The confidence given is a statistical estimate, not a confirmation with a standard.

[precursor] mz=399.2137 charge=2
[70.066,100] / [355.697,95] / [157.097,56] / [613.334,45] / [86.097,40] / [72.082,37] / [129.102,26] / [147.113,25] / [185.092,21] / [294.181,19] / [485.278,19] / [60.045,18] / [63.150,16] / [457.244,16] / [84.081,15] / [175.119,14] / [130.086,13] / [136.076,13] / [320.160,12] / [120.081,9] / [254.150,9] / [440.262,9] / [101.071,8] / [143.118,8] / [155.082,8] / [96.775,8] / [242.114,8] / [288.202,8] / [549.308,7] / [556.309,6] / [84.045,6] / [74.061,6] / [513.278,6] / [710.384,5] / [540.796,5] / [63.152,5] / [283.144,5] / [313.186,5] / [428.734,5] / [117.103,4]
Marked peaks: 60.045 [a1], 70.066 [imm(P)], 72.082 [imm(V)], 84.081 [imm(K-NH3)], 120.081 [imm(F)], 129.102 [y1-H2O], 130.086 [y1-NH3], 136.076 [imm(Y)], 147.113 [y1], 155.082 [int(PG)], 157.097 [a2], 185.092 [b2], 242.114 [b3], 254.150 [int(PGV)], 294.181 [y2], 320.160 [int(GVY)], 355.697 [y6^2], 457.244 [y3], 556.309 [y4], 613.334 [y5], 710.384 [y6]
Rank 1: SPGVYFK
Posterior probability: 0.99
Runners-up: -
Calculated monoisotopic mass: 796.4119 Da | Mass error: +1.1 ppm | Explained intensity: 75% | Bond coverage: 6 of 6 | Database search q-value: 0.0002 | Measured neutral mass: 796.413 Da

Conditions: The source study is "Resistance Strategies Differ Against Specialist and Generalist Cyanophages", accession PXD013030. Sample conditions: organism: Synechococcus; treatment: cyanophage infection. Proteolysis was carried out with trypsin. The peptide ions were fragmented by HCD; the mass spectrometer was Q Exactive.